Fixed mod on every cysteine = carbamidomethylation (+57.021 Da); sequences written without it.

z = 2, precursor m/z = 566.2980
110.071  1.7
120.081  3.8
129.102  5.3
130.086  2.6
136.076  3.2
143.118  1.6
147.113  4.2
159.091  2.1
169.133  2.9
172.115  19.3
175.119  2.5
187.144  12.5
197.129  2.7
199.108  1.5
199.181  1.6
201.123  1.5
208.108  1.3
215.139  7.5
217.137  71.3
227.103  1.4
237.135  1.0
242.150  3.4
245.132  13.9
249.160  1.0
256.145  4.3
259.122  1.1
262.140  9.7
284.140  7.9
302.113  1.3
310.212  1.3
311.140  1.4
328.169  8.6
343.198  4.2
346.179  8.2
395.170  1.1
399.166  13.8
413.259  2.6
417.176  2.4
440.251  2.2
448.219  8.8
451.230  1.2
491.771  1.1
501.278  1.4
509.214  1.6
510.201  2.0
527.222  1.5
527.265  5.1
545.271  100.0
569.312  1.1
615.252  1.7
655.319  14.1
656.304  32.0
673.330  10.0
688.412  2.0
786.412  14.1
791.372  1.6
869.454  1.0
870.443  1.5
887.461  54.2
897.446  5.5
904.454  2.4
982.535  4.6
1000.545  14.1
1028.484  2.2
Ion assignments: 147.11 [y(1) +K] | 262.14 [y(2) +D] | 448.22 [y(3) +W] | 545.27 [y(4) +P] | 673.33 [y(5) +Q] | 786.41 [y(6) +I] | 887.46 [y(7) +T] | 1000.55 [y(8) +L] | 245.13 [b(2) +ML] | 346.18 [b(3) +T] | 129.10 [y(1)-18] | 130.09 [y(1)-17] | 527.27 [y(4)-18] | 655.32 [y(5)-18] | 656.30 [y(5)-17] | 869.45 [y(7)-18] | 982.54 [y(8)-18] | 491.77 [y(8)-18^2] | 328.17 [b(3)-18] | 569.31 [b(5)-18] | 217.14 [a(2)] | 187.14 [internal LT-28] | 197.13 [internal LT-18] | 215.14 [internal LT] | 242.15 [internal IQ] | 256.15 [internal PW-28] | 284.14 [internal PW] | 302.11 [internal WD] | 343.20 [internal TIQ] | 399.17 [internal PWD] | 440.25 [internal TIQP] | 527.22 [internal QPWD] | 159.09 [W immonium]
Likeliest peptide: MLTIQPWDK, probability 99%
Calculated monoisotopic mass: 1130.5794 Da; Precursor error: +1.8 ppm; Matched intensity: 85%; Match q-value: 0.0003

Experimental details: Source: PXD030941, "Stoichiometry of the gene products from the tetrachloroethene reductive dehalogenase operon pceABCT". Proteins were subjected to digestion with trypsin. The data come from Orbitrap Exploris 480.